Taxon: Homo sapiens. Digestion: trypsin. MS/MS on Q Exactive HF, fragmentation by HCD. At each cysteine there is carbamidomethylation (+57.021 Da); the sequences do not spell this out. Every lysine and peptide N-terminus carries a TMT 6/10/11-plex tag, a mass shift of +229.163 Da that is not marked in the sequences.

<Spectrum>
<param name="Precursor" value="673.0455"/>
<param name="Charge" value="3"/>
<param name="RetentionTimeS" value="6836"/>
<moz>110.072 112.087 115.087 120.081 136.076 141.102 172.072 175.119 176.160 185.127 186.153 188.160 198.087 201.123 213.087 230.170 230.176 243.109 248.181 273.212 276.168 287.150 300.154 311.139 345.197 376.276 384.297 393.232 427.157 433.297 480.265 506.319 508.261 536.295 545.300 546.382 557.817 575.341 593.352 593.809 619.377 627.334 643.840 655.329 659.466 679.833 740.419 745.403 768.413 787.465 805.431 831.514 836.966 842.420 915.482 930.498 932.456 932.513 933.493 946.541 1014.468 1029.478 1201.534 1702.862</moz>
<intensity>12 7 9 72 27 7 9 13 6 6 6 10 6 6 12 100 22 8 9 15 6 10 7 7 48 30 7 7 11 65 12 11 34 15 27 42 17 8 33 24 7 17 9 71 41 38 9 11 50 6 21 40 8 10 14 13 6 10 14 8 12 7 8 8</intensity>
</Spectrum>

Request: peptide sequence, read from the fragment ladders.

Precursor neutral mass is 2016.115 Da (m/z 673.0455, charge state 3+).

y series (read from the C-terminus; start 19.018, water plus a proton):
y1 376.276: +357.258 = K(+229.16)
y2 433.297: +57.021 = G
y3 546.382: +113.085 = L/I
y4 659.466: +113.084 = L/I
y6 831.514: +172.048 = a gap (could be D + G, in either order)
y7 946.541: +115.027 = D
Between the last y ion and the whole peptide (MH+): 1070.58 = a stretch that the mass alone does not identify

The b ladder begins at 1.007 (a proton) and is read from the N-terminus:
b1 345.197: +344.190 = D with the terminal +229.16
b2 508.261: +163.064 = Y
b3 655.329: +147.068 = F
b4 768.413: +113.084 = L/I
b5 915.482: +147.069 = F

The complement of y 946.541 lies 156.11 from b 915.482: R

So far the sequence reads DYFLFRD<gap 172.048>LLGK, with masses in place of the unread parts. I and L are not distinguished.

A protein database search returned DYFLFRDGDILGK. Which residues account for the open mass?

- GD: calculated 172.048, observed 172.048
Calculated mass 2016.109 Da; observed 2016.115 Da.

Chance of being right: 0.99
Assigned peaks: 112.09 (imm. R-NH3) | 120.08 (imm. F) | 136.08 (imm. Y) | 230.17 (tag ion) | 311.14 (YF internal) | 345.20 (b1) | 376.28 (y1) | 433.30 (y2) | 480.27 (a2) | 508.26 (b2) | 536.30 (b6^2) | 546.38 (y3) | 593.81 (b7^2) | 627.33 (a3) | 655.33 (b3) | 659.47 (y4) | 679.83 (b9^2) | 740.42 (a4) | 768.41 (b4) | 831.51 (y6) | 836.97 (y12^2) | 915.48 (b5) | 946.54 (y7)